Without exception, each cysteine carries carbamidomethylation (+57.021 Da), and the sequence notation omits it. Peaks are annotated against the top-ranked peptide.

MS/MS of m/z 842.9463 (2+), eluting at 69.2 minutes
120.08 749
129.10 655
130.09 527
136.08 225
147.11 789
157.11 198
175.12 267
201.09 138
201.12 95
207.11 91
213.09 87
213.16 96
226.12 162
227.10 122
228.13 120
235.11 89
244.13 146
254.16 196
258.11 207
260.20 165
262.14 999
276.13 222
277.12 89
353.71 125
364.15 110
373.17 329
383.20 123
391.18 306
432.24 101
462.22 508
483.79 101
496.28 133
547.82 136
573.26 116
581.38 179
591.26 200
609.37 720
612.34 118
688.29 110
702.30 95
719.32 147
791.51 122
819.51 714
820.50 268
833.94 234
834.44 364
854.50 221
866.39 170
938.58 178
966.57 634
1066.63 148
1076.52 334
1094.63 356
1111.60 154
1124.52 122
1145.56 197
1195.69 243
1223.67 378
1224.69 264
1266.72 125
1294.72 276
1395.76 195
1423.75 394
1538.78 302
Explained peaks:
147.11  y1+ +K
262.14  y2+ +D
391.18  y3+ +E
462.22  y4+ +A
591.26  y5+ +E
719.32  y6+ +Q
866.39  y7+ +F
1076.52  y9+ +PL
254.16  b2+ +RP
383.20  b3+ +E
496.28  b4+ +I
609.37  b5+ +L
819.51  b7+ +PL
966.57  b8+ +F
483.79  b8++
1094.63  b9+ +Q
547.82  b9++
1223.67  b10+ +E
612.34  b10++
1294.72  b11+ +A
1423.75  b12+ +E
1538.78  b13+ +D
129.10  y1-H2O+
130.09  y1-NH3+
244.13  y2-H2O+
373.17  y3-H2O+
573.26  y5-H2O+
702.30  y6-NH3+
581.38  a5+
791.51  a7+
938.58  a8+
1066.63  a9+
1195.69  a10+
1266.72  a11+
1395.76  a12+
833.94  prec-H2O++
834.44  prec-NH3++
201.09  EA internal
227.10  PE internal
258.11  QE internal
276.13  FQ internal
120.08  imm. F
Match: RPEILPLFQEAEDK
Confidence in the match: secure
Other possibilities: none found
Modifications: none; Elemental formula: C76H121N19O24; Bond coverage: 11 of 13; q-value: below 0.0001; From protein: Cytoplasmic dynein 2 heavy chain 1 (Dync2h1, Q45VK7); Position in protein: 980-993; Taxon: Mus musculus; Precursor neutral mass: 1683.878 Da

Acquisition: Taxonomy: Mus musculus. Conditions of this sample: material: male germ cells; time: round spermatids; fraction: fraction 1. The proteins were cleaved with trypsin. Fragmentation by HCD; spectra measured on Q Exactive HF.